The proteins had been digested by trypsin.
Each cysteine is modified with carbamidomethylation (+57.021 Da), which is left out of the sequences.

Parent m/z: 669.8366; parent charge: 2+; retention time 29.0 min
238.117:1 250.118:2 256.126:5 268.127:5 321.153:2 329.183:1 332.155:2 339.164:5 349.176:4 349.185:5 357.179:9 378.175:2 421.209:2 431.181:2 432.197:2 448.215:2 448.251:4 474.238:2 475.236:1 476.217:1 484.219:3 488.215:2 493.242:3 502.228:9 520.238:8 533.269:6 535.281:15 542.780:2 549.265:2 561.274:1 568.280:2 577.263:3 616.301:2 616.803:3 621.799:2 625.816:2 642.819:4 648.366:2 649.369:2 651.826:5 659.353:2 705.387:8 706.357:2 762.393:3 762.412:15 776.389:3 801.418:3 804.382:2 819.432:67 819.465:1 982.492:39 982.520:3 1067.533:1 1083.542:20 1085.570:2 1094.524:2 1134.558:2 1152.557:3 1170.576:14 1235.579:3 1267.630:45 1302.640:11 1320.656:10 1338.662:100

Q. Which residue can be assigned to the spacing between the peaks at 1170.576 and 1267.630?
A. Gap: 97.054 | Match: proline (P) | Residue mass: 97.053

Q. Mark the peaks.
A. 349.185 is y3 +SSR, 448.251 is y4 +V, 535.281 is y5 +S, 648.366 is y6 +L, 705.387 is y7 +G, 762.412 is y8 +G, 819.432 is y9 +G, 982.492 is y10 +Y, 1083.542 is y11 +T, 1170.576 is y12 +S, 1267.630 is y13 +P, 256.126 is b3 +APS, 357.179 is b4 +T, 520.238 is b5 +Y, 577.263 is b6 +G, 804.382 is b9 +GGL, 332.155 is y3-NH3, 801.418 is y9-H2O, 533.269 is y11-H2O²⁺, 1152.557 is y12-H2O, 238.117 is b3-H2O, 339.164 is b4-H2O, 502.228 is b5-H2O, 329.183 is a4, 549.265 is a6, 776.389 is a9, 1338.662 is precursor

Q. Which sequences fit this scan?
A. APSTYGGGLSVSSR
Match probability: 99%

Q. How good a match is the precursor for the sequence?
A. Error +0.8 ppm vs. calculated m/z 669.8360.

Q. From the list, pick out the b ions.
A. b3, b4, b5, b6 and b9.